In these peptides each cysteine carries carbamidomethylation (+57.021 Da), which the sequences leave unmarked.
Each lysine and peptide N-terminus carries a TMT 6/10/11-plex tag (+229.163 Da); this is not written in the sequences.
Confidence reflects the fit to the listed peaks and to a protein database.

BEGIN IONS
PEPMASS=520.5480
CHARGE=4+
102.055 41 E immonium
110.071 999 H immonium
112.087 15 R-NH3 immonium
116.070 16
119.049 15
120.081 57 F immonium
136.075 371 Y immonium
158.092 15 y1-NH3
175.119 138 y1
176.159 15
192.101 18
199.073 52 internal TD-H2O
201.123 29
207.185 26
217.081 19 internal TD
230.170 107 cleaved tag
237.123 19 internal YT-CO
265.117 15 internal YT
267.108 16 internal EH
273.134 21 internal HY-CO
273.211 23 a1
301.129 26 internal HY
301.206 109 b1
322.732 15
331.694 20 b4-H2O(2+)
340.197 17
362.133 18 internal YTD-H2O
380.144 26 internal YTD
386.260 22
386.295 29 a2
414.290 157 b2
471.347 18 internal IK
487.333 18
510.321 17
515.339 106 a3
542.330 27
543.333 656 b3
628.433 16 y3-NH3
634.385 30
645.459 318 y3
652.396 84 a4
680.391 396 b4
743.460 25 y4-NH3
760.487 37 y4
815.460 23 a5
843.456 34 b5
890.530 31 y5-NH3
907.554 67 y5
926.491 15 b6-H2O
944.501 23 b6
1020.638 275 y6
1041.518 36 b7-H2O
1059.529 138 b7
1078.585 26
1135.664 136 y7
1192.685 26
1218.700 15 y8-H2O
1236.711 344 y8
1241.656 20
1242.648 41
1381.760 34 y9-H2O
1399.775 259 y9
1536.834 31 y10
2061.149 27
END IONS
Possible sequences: {"ALEHYTDIFDIKR": "very high"}
Mods: only the fixed ones
Theoretical neutral mass: 2078.1566 Da
Cleavages seen: 11 of 12
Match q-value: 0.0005

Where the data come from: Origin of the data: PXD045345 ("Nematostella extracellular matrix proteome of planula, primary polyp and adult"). Sample species: Nematostella vectensis. Experimental condition: material: decellularized mesoglea (extracellular matrix). Proteins were cut into peptides with trypsin. Measured on Q Exactive.